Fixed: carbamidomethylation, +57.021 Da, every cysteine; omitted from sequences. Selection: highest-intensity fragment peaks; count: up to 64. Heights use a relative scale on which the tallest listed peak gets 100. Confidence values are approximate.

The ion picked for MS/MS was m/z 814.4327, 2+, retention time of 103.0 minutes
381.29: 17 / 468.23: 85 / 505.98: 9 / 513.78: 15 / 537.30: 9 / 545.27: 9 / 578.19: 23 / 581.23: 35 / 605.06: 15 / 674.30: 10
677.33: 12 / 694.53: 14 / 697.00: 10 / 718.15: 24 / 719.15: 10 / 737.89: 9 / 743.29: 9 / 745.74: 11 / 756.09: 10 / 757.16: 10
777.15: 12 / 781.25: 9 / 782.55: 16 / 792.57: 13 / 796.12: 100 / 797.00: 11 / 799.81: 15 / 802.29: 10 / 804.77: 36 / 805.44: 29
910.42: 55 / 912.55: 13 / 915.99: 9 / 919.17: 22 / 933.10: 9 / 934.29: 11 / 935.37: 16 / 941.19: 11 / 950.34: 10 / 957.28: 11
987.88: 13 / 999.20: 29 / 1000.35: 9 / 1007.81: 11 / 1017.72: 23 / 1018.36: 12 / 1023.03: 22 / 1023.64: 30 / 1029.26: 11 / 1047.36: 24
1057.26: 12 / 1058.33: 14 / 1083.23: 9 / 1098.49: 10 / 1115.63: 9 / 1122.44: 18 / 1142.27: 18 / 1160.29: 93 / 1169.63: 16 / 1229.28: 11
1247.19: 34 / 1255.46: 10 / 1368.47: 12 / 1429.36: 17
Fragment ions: 381.29 y3 +TVR(+6.02), 468.23 y4 +S, 581.23 y5 +I, 694.53 y6 +L, 910.42 y8 +SE, 1023.64 y9 +I, 1122.44 y10 +V, 1368.47 y12 +DM, 505.98 b4, 605.06 b5 +V, 718.15 b6 +I, 934.29 b8 +SE, 1047.36 b9 +L, 1160.29 b10 +I, 1247.19 b11 +S, 677.33 y6-NH3, 1029.26 b9-H2O, 719.15 b6 isotope
Suggested sequence: CVDMVISELISTVR(+6.02)
ID confidence: 99%
PTMs: a heavy SILAC label on R14
Formula: C62[13C]6H120N18O23S2
Calculated mass: 1626.8416 Da
Precursor mass error: +5.7 ppm
Matched intensity: 41%
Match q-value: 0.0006
Organism: Mus musculus
Precursor neutral mass: 1626.851 Da
Order not fixed by the main ion series: C1-V2, D3-M4, S7-E8, T12-R14

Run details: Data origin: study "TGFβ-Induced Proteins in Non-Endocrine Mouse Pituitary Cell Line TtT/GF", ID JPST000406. The material is from Mus musculus. TtT/GF cells SILAC-labelled (light Arg/Lys vs 13C6 Arg/Lys); vehicle (light) mixed with TGFβ or SB431542 (heavy) samples; proteins fractionated into about 24 fractions; LC-MS/MS on LTQ Orbitrap. Experimental condition: strain: TtT/GF; material: cultured cells; silac mix: vehicle (light) and SB431542 TGFβ receptor I inhibitor (heavy); fraction: fraction 3. Digestion enzyme: trypsin. MS/MS acquired on LTQ Orbitrap. The fragment scans are low resolution (about ±0.5 m/z).